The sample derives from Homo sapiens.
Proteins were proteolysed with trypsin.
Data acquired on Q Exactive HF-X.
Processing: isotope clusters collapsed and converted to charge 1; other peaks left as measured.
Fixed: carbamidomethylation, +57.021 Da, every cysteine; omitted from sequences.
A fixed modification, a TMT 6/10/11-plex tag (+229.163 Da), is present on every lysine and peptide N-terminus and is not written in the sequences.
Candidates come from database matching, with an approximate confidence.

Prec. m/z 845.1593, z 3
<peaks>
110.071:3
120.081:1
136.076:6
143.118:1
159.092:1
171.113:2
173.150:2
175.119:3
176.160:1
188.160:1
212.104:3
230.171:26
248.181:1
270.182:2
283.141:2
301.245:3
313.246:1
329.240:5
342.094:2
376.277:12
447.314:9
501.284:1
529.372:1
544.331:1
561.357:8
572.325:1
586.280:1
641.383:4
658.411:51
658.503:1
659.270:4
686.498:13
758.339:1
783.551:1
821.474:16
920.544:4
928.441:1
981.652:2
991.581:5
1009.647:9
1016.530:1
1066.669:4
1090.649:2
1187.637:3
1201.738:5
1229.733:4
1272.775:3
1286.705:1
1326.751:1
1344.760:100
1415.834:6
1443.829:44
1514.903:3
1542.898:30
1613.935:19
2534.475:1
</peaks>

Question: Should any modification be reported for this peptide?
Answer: Negative.

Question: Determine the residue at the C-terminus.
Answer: Lysine, i.e. K.

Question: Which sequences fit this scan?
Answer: VKPPEGYDVVAVYPNAK
Confidence: 99%
Alternative assignments: none found

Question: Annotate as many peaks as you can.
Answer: 1344.760 b8, 658.411 y4, 1443.829 b9, 1542.898 b10, 230.171 cleaved tag, 1613.935 b11, 821.474 y5, 686.498 b2, 376.277 y1, 447.314 y2, 1009.647 b5, 561.357 y3, 136.076 immonium Y, 1415.834 a9, 991.581 y7, 329.240 b1, 1201.738 a7, 1229.733 b7, 1066.669 b6, 641.383 y4-NH3, 920.544 y6, 659.270 int PPEGYD, 1514.903 a10, 212.104 int PN, 301.245 a1, 171.113 int VA, 270.182 int VVA, 1090.649 y8, 283.141 int PNA, 981.652 a5, 544.331 y3-NH3, 658.503 a2, 783.551 b3, 1326.751 b8-H2O, 143.118 int VA-CO

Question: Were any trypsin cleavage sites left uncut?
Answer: Zero missed sites.

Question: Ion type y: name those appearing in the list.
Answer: y1, y2, y3, y4, y5, y6, y7 and y8.

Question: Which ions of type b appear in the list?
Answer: b1, b2, b3, b5, b6, b7, b8, b9, b10 and b11.